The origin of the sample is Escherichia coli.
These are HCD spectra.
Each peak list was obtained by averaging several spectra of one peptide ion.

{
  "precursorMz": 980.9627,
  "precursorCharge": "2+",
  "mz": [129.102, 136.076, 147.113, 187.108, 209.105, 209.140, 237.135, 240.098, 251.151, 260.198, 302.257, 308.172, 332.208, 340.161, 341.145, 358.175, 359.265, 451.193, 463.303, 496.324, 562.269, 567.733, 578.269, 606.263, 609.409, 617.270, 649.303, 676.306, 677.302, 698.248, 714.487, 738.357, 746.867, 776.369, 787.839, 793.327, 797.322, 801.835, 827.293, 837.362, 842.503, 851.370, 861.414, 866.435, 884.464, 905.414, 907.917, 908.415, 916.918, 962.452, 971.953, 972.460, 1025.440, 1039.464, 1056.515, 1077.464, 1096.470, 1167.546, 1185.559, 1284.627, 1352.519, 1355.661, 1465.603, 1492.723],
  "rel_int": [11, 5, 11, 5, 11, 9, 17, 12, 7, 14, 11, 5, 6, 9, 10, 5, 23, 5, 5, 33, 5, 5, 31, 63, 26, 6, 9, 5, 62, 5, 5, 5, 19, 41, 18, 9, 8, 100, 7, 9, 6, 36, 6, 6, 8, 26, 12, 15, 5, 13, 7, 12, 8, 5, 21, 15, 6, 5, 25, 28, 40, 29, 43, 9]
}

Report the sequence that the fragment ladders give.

Precursor m/z 980.9627 at 2+ works out to 1959.911 Da neutral mass.

y series from the C-terminal end, starting value H2O + H+ (19.018):
y1 147.113: +128.095 = K
y2 260.198: +113.085 = L/I
y3 359.265: +99.067 = V
y4 496.324: +137.059 = H
y5 609.409: +113.085 = L/I
y ion 884.464: +275.055 = unidentified residues
y ion 1056.515: +172.051 = a mass that would fit D + G
y ion 1185.559: +129.044 = E
y ion 1284.627: +99.068 = V
y ion 1355.661: +71.034 = A
y ion 1492.723: +137.062 = H
How far from the last y ion to MH+? 468.20 = unidentified residues

The b-ion series, read from the N-terminus, with a start of 1.007 (one proton):
b ion 240.098: +239.091 = unidentified residues
b ion 341.145: +101.047 = T
b ion 606.263: +265.118 = a mass that would fit H + Q
b ion 677.302: +71.039 = A
b ion 776.369: +99.067 = V
b ion 905.414: +129.045 = E
b ion 1077.464: +172.050 = a mass that would fit D + G
b ion 1352.519: +275.055 = unidentified residues
b ion 1465.603: +113.084 = L/I

Between the cleavages of b 341.145 and y 1492.723, by the precursor mass: 128.06 = Q

From these steps alone: [239.091 Da]TQHAVE[172.050 Da][275.055 Da]LHVLK. L is written for L/I.

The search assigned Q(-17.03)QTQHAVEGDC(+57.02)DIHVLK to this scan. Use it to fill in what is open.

Q(-17.03)Q accounts for the 239.091 gap (calc. 239.091).
GD accounts for the 172.050 gap (calc. 172.048).
C(+57.02)D accounts for the 275.055 gap (calc. 275.058).
The peptide's calculated mass is 1959.911 Da.

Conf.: very high, 99%
Marked peaks: 147.11 -> y1, 260.20 -> y2, 359.27 -> y3, 496.32 -> y4, 609.41 -> y5, 884.46 -> y7, 1056.52 -> y9, 1185.56 -> y10, 1284.63 -> y11, 1355.66 -> y12, 1492.72 -> y13, 746.87 -> y13^2, 861.41 -> y15^2, 240.10 -> b2, 341.15 -> b3, 606.26 -> b5, 677.30 -> b6, 776.37 -> b7, 905.41 -> b8, 1077.46 -> b10, 1352.52 -> b12, 1465.60 -> b13, 801.84 -> b14^2, 851.37 -> b15^2, 907.92 -> b16^2, 129.10 -> y1-H2O, 1167.55 -> y10-H2O, 738.36 -> y13-NH3^2, 451.19 -> b4-H2O, 793.33 -> b14-NH3^2, 578.27 -> a5, 649.30 -> a6, 971.95 -> parent-H2O^2, 972.46 -> parent-NH3^2, 209.11 -> internal HA, 209.14 -> internal HV-CO, 237.14 -> internal HV, 251.15 -> internal IH, 308.17 -> internal HAV, 340.16 -> internal QTQ-H2O, 358.18 -> internal QTQ, 463.30 -> internal IHVL, 908.42 -> b16^2 iso1